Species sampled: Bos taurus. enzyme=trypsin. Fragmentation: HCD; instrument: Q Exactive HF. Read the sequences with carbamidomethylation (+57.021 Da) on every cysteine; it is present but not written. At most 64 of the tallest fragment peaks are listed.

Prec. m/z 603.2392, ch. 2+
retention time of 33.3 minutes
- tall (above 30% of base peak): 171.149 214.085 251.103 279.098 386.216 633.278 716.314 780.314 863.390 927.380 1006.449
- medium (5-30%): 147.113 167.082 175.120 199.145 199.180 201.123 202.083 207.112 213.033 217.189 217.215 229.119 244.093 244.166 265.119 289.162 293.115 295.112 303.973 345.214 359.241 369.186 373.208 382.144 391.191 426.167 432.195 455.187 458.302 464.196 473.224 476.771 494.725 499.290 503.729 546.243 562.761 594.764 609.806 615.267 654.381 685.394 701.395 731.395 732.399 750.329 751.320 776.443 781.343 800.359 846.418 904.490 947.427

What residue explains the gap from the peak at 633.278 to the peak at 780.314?
The two peaks differ by 147.036; this matches methionine (M) with oxidation, residue mass 147.035.

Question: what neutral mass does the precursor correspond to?
That works out to 1204.464 Da: (m/z − 1.00728) × 2.

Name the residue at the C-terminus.
Arginine, symbol R.

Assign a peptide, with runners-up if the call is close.
* DYFM[+15.9949]SCPNR - almost certain, 99%

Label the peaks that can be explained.
175.120 [y1] | 251.103 [a2] | 279.098 [b2] | 289.162 [y2] | 369.186 [y3-NH3] | 382.144 [y6-NH3 2+] | 386.216 [y3] | 426.167 [b3] | 432.195 [y7-CH4SO 2+] | 455.187 [y7-H2O 2+] | 464.196 [y7 2+] | 546.243 [y4] | 615.267 [y5-H2O] | 633.278 [y5] | 716.314 [y6-CH4SO] | 780.314 [y6] | 863.390 [y7-CH4SO] | 927.380 [y7]

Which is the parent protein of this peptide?
Hemopexin (HPX, Q3SZV7), residues 227 to 235.